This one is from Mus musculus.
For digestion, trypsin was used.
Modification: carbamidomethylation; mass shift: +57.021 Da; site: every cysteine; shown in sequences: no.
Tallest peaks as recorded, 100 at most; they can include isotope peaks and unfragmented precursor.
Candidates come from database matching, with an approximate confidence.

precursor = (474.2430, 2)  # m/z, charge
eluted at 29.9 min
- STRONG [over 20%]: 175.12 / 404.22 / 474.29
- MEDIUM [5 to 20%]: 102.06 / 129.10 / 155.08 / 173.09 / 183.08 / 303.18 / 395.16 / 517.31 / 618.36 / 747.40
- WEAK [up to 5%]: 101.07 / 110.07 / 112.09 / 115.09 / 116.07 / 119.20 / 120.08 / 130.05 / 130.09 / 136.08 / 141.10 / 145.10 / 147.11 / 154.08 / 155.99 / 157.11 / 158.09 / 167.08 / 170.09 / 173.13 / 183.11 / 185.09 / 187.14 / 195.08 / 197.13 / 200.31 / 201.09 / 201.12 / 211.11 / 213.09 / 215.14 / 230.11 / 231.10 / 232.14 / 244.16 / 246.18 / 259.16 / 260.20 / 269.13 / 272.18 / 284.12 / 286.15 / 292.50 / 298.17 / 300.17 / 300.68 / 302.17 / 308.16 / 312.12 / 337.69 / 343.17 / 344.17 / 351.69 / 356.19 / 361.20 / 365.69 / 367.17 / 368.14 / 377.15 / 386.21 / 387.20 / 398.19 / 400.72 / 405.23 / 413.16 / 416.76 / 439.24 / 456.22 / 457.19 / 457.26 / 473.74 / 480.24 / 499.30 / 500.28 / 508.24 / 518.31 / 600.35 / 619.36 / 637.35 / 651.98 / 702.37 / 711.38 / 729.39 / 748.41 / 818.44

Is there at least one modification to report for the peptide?
Nope.

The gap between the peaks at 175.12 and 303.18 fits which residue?
The separation is 128.06, consistent with glutamine (Q) at residue mass 128.06.

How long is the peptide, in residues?
Length: 8 residues.

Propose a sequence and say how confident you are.
EAETLTQR (99%)

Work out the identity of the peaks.
101.07 Q immonium
102.06 a_1
112.09 R-NH3 immonium
158.09 y_1-NH3
173.09 a_2
175.12 y_1
183.08 b_2-H2O
187.14 internal-TL-CO
197.13 internal-TL-H2O
201.09 b_2
213.09 internal-ET-H2O
215.14 internal-TL
230.11 internal-TQ
231.10 internal-ET
259.16 y_4^2
286.15 y_2-NH3
300.68 y_5-H2O^2
303.18 y_2
312.12 b_3-H2O
365.69 y_6-NH3^2
386.21 y_3-H2O
387.20 y_3-NH3
400.72 y_7-H2O^2
404.22 y_3
405.23 y_3 M+1
413.16 b_4-H2O
499.30 y_4-H2O
500.28 y_4-NH3
517.31 y_4
518.31 y_4 M+1
600.35 y_5-H2O
618.36 y_5
619.36 y_5 M+1
729.39 y_6-H2O
747.40 y_6
748.41 y_6 M+1
818.44 y_7

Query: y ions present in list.
y1, y2, y3, y4, y5, y6 and y7.